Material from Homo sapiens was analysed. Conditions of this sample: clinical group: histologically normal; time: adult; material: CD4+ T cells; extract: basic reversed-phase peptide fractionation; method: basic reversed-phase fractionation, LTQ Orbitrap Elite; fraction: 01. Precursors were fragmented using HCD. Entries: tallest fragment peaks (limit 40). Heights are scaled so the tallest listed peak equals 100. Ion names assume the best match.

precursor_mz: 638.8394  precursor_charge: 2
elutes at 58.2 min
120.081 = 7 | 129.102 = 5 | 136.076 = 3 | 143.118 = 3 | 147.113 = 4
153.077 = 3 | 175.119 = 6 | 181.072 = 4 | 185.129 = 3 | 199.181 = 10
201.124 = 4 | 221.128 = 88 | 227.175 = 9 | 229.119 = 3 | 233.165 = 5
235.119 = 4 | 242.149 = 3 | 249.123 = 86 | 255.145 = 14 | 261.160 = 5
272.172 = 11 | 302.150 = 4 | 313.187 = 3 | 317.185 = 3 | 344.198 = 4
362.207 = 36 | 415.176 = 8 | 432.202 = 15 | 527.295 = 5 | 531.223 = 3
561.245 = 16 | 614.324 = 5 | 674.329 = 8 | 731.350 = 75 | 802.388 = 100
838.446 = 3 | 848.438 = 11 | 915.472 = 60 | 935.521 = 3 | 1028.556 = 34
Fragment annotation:
y1 175.119
y2 272.172
y3 432.202
y4 561.245
y5 674.329
y6 731.350
y7 802.388
y8 915.472
y9 1028.556
b2 249.123
b3 362.207
y2-NH3 255.145
y3-NH3 415.176
b3-H2O 344.198
a2 221.128
LA internal 185.129
LL-CO internal 199.181
LL internal 227.175
FL-CO internal 233.165
LAG internal 242.149
FL internal 261.160
imm. F 120.081
Peptide: TFLLAGIEC[+57.0215]PR
Certainty: 99%
Calculated monoisotopic mass: 1275.6645 Da; Explained intensity: 89%; Bonds covered: 9 of 10; Order not fixed by the main ion series: T1-F2